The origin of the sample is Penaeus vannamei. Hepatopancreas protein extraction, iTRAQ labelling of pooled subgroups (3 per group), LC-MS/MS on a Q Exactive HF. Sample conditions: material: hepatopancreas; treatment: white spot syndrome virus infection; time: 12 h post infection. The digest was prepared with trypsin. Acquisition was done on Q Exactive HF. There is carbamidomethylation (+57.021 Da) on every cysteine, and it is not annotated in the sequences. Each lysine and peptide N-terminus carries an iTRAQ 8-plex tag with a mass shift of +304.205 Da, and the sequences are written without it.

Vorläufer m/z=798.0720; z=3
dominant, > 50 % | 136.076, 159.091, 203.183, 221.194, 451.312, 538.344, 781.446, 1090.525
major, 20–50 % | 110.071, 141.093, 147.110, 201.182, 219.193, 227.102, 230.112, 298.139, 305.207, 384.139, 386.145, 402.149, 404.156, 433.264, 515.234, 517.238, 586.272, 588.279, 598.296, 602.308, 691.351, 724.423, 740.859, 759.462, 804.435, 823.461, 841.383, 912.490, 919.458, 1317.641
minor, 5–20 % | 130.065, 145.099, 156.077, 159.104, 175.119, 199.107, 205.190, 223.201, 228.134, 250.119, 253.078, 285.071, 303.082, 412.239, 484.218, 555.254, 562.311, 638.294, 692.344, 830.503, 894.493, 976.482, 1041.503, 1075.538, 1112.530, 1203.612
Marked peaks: 451.31 -> y1+, 538.34 -> y2+, 724.42 -> y3+, 781.45 -> y4+, 912.49 -> y5+, 1075.54 -> y6+, 433.26 -> b1+, 562.31 -> b2+, 691.35 -> b3+, 804.44 -> b4+, 919.46 -> b5+, 976.48 -> b6+, 1090.53 -> b7+, 1203.61 -> b8+, 1317.64 -> b9+, 894.49 -> y5-H2O+, 136.08 -> imm(Y), 159.09 -> imm(W), 305.21 -> tag ion
Best hit: QEELDGNLNYMGWSK, probability 99%
PTMs: only the fixed ones; Calculated mass: 2391.1990 Da; Matched intensity: 41%; Bond coverage: 14 of 14; Neutral mass: 2391.194 Da; Stretches of unproven order: none